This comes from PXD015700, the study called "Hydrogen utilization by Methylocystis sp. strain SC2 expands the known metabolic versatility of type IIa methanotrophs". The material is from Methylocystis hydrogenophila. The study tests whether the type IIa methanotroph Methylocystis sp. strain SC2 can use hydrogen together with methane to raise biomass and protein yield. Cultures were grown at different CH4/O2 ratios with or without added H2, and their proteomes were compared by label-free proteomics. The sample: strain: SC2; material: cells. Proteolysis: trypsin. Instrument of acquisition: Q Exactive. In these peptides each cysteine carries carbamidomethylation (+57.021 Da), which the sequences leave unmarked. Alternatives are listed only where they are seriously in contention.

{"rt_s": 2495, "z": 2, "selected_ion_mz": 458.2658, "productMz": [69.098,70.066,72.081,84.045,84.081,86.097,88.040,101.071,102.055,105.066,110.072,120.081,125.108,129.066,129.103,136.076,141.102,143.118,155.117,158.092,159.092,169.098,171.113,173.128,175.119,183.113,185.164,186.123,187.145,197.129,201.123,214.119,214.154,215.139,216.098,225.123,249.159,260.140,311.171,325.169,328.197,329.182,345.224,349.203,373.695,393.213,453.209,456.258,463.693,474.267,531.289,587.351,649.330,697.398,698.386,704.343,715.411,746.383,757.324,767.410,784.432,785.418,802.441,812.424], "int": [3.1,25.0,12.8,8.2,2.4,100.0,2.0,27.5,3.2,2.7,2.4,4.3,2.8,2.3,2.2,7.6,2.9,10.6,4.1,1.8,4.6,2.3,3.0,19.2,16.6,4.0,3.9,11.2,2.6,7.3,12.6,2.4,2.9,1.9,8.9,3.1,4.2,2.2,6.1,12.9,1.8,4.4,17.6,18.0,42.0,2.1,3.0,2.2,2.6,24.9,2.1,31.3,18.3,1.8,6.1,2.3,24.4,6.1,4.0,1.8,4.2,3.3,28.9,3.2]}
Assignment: LSQIEGLR
Chance of being right: 99%
Theoretical neutral mass: 914.5185 Da | Precursor error: -1.6 ppm | Share of listed intensity explained: 64% | Cleavages seen: 6 of 7 | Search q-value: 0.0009
Marked peaks:
* 84.045 = imm(E-H2O)
* 86.097 = imm(L/I)
* 101.071 = imm(Q)
* 102.055 = imm(E)
* 143.118 = internal-GL-CO
* 158.092 = y1-NH3
* 171.113 = internal-GL
* 173.128 = a2
* 175.119 = y1
* 183.113 = b2-H2O
* 201.123 = b2
* 216.098 = internal-SQ
* 311.171 = b3-H2O
* 328.197 = y3-NH3
* 329.182 = b3
* 345.224 = y3
* 349.203 = y6-H2O++
* 393.213 = y7-NH3++
* 456.258 = y4-H2O
* 474.267 = y4
* 587.351 = y5
* 697.398 = y6-H2O
* 698.386 = y6-NH3
* 715.411 = y6
* 784.432 = y7-H2O
* 785.418 = y7-NH3
* 802.441 = y7